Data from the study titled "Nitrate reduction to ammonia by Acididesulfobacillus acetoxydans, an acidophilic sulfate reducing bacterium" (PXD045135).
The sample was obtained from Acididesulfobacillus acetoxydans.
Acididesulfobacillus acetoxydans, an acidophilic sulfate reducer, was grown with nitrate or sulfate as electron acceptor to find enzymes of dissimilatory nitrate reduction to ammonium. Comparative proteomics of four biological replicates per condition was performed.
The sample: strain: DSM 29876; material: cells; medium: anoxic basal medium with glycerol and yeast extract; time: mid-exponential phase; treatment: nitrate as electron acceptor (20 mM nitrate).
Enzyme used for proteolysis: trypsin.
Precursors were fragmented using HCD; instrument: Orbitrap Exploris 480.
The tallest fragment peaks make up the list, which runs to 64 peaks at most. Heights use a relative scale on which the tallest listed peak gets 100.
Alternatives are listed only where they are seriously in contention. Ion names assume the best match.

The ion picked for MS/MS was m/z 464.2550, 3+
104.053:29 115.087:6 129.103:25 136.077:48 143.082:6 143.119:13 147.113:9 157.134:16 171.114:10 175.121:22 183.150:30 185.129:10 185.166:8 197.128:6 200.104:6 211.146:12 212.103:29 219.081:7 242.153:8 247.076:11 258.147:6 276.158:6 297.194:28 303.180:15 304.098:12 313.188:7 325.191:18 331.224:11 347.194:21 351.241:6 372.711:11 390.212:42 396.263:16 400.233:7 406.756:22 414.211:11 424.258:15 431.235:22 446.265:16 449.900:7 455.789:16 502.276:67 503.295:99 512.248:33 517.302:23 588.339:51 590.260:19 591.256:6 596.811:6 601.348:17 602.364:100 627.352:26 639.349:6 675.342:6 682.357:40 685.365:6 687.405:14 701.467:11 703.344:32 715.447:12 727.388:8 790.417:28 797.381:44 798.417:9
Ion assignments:
m/z 136.08: immonium Y
m/z 175.12: y(1)
m/z 303.18: y(3)
m/z 414.21: y(4)-NH3
m/z 431.24: y(4)
m/z 502.28: y(5)
m/z 601.35: y(6)
m/z 627.35: b(6)
m/z 790.42: b(7)
Best match: KNEVVGYVAQAGR (99%)
PTMs: none | Molecular formula: C60H99N19O19 | Share of listed intensity explained: 20% | Bond coverage: 6 of 12 | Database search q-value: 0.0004 | Protein: L-glutamate gamma-semialdehyde dehydrogenase (DEACI_1914, A0A8S0X513) | Organism: Acididesulfobacillus acetoxydans | Precursor neutral mass: 1389.743 Da | Residues the ladder does not order: K1-G6, A11-G12
Probable co-eluting peptide: M[Oxidation]NKAELVAAVAEK (3+, m/z 463.92): y(1) 147.11, y(2) 276.16, y(3) 347.19, y(4) 446.27, y(5) 517.30, y(6) 588.34, y(7) 687.41